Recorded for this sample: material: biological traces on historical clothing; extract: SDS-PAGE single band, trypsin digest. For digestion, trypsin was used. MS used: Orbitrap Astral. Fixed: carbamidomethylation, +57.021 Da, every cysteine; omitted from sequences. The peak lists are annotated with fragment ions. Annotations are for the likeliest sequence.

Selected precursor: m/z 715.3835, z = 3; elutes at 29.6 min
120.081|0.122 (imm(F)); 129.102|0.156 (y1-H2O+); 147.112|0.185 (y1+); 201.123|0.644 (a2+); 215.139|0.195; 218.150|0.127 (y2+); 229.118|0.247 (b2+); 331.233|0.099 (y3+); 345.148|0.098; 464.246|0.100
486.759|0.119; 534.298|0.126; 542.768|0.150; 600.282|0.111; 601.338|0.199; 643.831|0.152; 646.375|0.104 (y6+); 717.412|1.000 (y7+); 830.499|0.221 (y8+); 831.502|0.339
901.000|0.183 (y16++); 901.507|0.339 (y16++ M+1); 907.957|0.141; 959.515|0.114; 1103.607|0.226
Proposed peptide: DIDPDRFKNNVLALSDLAK [probable]
Mods: none
Chemical formula: C94H154N26O31
Calculated monoisotopic mass: 2143.1273 Da
Explained intensity: 62%
Bond coverage: 8 of 18
Residues the ladder does not order: D1-I2, P4-V11, L14-D16